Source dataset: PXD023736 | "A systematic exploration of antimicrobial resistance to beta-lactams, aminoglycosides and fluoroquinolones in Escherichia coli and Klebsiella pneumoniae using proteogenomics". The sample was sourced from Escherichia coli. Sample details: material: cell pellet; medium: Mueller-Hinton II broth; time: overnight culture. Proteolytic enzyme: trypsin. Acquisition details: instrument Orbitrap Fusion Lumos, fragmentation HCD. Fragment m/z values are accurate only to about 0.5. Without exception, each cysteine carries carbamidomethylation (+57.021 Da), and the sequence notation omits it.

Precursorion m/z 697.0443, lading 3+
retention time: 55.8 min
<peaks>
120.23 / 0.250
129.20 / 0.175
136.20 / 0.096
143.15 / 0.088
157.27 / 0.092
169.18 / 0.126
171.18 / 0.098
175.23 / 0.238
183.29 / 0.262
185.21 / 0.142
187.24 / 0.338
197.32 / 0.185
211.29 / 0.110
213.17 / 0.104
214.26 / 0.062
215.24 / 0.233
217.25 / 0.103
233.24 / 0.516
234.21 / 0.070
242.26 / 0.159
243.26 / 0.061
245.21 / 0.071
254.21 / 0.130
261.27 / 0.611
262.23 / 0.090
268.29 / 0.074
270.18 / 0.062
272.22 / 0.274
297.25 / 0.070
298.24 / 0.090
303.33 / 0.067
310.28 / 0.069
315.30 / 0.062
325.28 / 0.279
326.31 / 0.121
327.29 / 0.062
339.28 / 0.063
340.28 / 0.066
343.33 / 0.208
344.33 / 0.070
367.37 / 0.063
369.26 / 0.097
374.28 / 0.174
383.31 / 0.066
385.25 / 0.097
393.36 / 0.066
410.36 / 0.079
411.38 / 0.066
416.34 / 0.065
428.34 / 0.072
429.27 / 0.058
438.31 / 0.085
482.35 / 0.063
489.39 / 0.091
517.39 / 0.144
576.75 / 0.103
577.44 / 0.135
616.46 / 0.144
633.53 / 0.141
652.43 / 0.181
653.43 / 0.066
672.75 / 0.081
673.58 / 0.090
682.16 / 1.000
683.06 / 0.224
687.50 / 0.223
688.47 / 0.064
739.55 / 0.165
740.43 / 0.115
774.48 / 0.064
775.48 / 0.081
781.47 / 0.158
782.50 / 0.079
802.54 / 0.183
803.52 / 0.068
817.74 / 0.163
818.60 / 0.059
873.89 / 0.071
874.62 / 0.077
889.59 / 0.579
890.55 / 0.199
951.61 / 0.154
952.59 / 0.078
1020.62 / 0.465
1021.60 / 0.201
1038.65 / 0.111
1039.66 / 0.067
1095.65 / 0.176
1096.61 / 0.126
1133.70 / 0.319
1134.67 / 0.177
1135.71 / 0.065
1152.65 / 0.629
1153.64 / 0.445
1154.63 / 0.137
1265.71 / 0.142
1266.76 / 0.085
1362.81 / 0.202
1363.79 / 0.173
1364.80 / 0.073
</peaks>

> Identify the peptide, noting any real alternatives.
{"AGLTLGVDPLGGSGIEYWKR": 0.99}

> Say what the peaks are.
682.16 y12²⁺, 1152.65 y10, 1020.62 y8-H2O, 1153.64 y10 iso1, 325.28 b4-H2O, 175.23 y1, 343.33 b4, 1362.81 y12, 652.43 y4, 1095.65 y9, 129.20 b2, 1363.79 y12 iso1, 739.55 y13²⁺, 817.74 y15²⁺, 242.26 b3, 781.47 y5, 951.61 y7, 517.39 b12-H2O²⁺, 1265.71 y11, 633.53 y11²⁺, 1096.61 y9 iso1, 1038.65 y8, 385.25 y10³⁺, 136.20 Y immonium, 489.39 y3, 1266.76 y11 iso1, 438.31 b5-H2O, 782.50 y5 iso1, 952.59 y7 iso1, 428.34 a5, 245.21 y3²⁺, 303.33 y2, 1039.66 y8 iso1, 653.43 y4 iso1, 315.30 a4

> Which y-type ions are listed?
y1, y2, y3, y4, y5, y7, y8, y9, y10, y11, y12, y13 and y15.